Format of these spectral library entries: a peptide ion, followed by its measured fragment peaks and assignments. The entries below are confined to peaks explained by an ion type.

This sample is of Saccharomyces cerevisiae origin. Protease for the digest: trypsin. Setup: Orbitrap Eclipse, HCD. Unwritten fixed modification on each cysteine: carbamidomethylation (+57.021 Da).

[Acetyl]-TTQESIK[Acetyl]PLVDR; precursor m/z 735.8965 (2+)
126.091 17 Imm-K(ac)-NH3
175.119 26 y1+
183.150 3 internal PL-CO
211.145 3 internal PL
212.104 5 internal TQ-H2O
227.103 9 b2-H2O+
230.114 24 internal TQ
258.109 9 internal QE
284.198 3 internal IK[Acetyl]
290.147 12 y2+
341.147 3 internal TQE-H2O
355.162 10 b3-H2O+
359.157 9 internal TQE
373.173 8 b3+
381.250 2 internal IK[Acetyl]P
389.216 7 y3+
484.205 6 b4-H2O+
502.216 14 b4+
502.300 3 y4+
571.237 14 b5-H2O+
582.326 3 y5-NH3+
589.248 7 b5+
599.352 100 y5+
604.837 5 y10-H2O++
684.322 9 b6-H2O+
769.458 55 y6+
882.542 25 y7+
969.574 66 y8+
1080.601 6 y9-H2O+
1098.616 41 y9+
1209.649 6 y10-NH3+
1226.676 5 y10+
Certainty: 99%